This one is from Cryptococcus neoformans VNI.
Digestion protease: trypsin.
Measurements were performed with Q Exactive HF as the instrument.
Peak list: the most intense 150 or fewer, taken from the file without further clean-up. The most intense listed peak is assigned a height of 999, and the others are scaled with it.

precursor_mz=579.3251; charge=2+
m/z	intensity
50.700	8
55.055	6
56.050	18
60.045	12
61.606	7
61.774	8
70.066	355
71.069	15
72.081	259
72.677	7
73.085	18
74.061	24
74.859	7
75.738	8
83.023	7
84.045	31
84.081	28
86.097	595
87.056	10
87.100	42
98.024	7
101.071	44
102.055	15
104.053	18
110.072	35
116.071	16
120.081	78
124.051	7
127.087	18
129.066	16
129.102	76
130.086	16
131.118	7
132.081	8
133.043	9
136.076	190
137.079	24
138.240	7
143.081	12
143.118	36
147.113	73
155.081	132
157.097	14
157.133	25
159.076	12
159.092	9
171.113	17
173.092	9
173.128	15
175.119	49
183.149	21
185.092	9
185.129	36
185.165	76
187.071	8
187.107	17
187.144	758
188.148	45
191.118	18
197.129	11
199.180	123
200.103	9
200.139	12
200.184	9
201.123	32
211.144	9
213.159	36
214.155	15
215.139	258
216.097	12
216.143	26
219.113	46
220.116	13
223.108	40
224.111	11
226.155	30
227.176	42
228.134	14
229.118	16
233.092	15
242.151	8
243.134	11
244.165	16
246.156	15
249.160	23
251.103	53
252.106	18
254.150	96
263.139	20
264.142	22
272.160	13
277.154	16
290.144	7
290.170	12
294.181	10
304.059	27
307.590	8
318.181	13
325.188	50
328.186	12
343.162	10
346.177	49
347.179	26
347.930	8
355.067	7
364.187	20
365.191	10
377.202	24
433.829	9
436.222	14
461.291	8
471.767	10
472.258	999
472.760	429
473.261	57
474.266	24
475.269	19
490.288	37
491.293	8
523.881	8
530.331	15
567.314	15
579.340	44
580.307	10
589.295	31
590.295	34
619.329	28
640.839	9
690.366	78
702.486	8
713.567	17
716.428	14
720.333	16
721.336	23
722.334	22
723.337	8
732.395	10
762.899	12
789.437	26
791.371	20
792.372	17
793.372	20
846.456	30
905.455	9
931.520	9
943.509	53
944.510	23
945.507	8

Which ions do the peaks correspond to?
147.11 [y1 +K]; 290.17 [y2 +E[Methyl]]; 377.20 [y3 +S]; 490.29 [y4 +L]; 619.33 [y5 +E]; 690.37 [y6 +A]; 789.44 [y7 +V]; 846.46 [y8 +G]; 943.51 [y9 +P]; 472.26 [y9++]; 215.14 [b2 +TL]; 129.10 [y1-H2O]; 130.09 [y1-NH3]; 272.16 [y2-H2O]; 197.13 [b2-H2O]; 294.18 [b3-H2O]; 74.06 [a1]; 187.14 [a2]; 127.09 [int PG-CO]; 143.12 [int VA-CO]; 155.08 [int PG]; 157.10 [int GV]; 171.11 [int VA]; 173.13 [int LS-CO]; 183.15 [int LP-CO]; 201.12 [int LS]; 211.14 [int LP]; 228.13 [int GVA]; 243.13 [int EL]; 254.15 [int PGV]; 325.19 [int PGVA]; 567.31 [int PGVAEL]; 60.05 [immonium S]; 70.07 [immonium P]; 72.08 [immonium V]; 84.05 [immonium E-H2O]; 84.08 [immonium K-NH3]; 86.10 [immonium L/I]; 102.06 [immonium E]; 71.07 [immonium P 13C]; 73.09 [immonium V 13C]; 87.10 [immonium L/I 13C]; 188.15 [a2 13C]; 216.14 [b2 13C]; 472.76 [y9++ 13C]; 473.26 [y9++ 13C2]; 491.29 [y4 13C]; 944.51 [y9 13C]; 945.51 [y9 13C2]

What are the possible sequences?
1. TLPGVAELSE[Methyl]K	very likely, 90%

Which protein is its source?
Phosphoglycerate kinase (CNAG_03358, J9VQN8), residues 406 to 416.

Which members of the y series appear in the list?
y1, y2, y3, y4, y5, y6, y7, y8 and y9.

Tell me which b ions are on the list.
b2.

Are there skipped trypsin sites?
Missed sites: 0.